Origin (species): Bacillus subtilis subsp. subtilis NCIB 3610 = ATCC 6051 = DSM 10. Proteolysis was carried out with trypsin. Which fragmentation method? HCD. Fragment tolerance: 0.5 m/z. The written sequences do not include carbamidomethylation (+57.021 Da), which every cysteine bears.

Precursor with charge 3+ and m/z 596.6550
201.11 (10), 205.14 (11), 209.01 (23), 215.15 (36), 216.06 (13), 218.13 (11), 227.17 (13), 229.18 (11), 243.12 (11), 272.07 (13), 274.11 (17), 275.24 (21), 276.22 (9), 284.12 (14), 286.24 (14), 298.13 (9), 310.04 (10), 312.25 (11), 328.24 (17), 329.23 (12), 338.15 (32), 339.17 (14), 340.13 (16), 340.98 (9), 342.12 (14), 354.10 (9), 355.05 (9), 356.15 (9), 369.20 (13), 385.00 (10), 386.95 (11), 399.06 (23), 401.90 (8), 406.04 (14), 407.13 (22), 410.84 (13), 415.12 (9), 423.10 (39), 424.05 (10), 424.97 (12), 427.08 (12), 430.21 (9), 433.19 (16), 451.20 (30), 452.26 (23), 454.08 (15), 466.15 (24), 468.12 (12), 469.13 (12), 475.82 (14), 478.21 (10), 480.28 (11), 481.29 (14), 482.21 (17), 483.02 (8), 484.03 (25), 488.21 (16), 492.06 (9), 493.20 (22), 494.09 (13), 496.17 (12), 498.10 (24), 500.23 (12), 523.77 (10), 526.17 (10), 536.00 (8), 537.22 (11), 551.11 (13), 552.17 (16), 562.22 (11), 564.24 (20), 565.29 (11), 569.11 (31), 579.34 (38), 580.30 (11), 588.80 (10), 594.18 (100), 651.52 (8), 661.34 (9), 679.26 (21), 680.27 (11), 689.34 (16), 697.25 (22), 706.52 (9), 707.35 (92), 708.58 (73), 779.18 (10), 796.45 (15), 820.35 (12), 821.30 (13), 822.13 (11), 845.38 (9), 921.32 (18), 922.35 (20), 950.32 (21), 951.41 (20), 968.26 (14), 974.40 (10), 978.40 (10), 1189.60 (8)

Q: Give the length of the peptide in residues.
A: Residue count: 17.

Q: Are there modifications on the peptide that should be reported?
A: Modifications to report: none.

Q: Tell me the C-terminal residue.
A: That is lysine (K).

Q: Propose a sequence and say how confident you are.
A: EPEIIDVATLLTSMGAK
Estimated confidence: confident

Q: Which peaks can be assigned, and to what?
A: y6 at 594.18, y7 at 707.35, b3-18 at 338.15, b4-18 at 451.20, b2-18 at 209.01, y5 at 493.20, b6 at 697.25, y3 at 275.24, b6-18 at 679.26, b5-18 at 564.24, y7-18 at 689.34, b7 at 796.45, y8^2 at 410.84, y8 at 820.35, b6-18+i at 680.27, y2 at 218.13, y2-17 at 201.11

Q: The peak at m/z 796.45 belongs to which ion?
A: At m/z 796.45 the ion is b7, which denotes the first 7 residues (EPEIIDV), charge 1+.

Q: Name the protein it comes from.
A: UDP-N-acetylglucosamine 1-carboxyvinyltransferase 2 (murAB, P19670), residues 188 to 204.

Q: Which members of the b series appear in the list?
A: b6 and b7.